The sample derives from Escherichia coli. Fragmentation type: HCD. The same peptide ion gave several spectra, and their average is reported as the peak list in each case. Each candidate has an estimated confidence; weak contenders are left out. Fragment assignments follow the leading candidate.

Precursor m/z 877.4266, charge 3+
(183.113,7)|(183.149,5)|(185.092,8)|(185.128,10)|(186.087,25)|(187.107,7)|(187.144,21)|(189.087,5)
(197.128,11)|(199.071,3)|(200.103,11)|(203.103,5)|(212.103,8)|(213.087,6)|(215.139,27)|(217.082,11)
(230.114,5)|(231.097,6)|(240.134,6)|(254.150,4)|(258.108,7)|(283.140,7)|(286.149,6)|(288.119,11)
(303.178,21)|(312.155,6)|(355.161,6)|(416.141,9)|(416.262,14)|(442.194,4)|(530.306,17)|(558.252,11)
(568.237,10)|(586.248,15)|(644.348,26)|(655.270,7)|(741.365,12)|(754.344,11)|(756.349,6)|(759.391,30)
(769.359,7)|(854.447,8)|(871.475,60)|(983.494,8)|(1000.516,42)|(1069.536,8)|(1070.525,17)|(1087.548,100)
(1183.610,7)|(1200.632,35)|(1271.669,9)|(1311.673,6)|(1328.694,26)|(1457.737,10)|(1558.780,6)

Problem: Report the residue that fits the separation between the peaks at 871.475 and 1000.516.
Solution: Spacing 129.041 -> glutamate (E), residue mass 129.043.

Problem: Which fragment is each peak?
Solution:
1087.548 y9
871.475 y7
1000.516 y8
1200.632 y10
644.348 y5
1328.694 y12
186.087 b2
303.178 y2
530.306 y4
1070.525 y9-NH3
586.248 b6
416.262 y3
741.365 y6-NH3
558.252 a6
288.119 int TEG
200.103 int AQ
754.344 b8-H2O
217.082 int SE
185.128 int AL
568.237 b6-H2O
1457.737 y13
1271.669 y11
416.141 b4
185.092 int TT-H2O
212.103 int QT-H2O
854.447 y7-NH3
983.494 y8-NH3
1069.536 y9-H2O
1183.610 y10-NH3
258.108 int EGA
655.270 b7-H2O
187.107 int SV
286.149 y2-NH3
1558.780 y14
231.097 int TE
1311.673 y12-NH3
213.087 int TE-H2O
230.114 int QT
203.103 int TT
189.087 int SE-CO
199.071 int SE-H2O

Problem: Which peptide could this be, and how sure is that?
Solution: NAN[+0.9840]DGISVAQTTEGALSEINNNLQR
Confidence: 0.85
Lower-ranked matches: N[+0.9840]ANDGISVAQTTEGALSEINNNLQR - 0.10

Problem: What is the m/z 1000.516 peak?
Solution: At m/z 1000.516: y8, corresponding to the last 8 residues (EINNNLQR), charge 1+.

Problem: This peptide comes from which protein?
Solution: Flagellin (fliC, P04949), residues 67 to 91.

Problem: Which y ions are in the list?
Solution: y2, y3, y4, y5, y7, y8, y9, y10, y11, y12, y13 and y14.

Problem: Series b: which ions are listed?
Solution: b2, b4 and b6.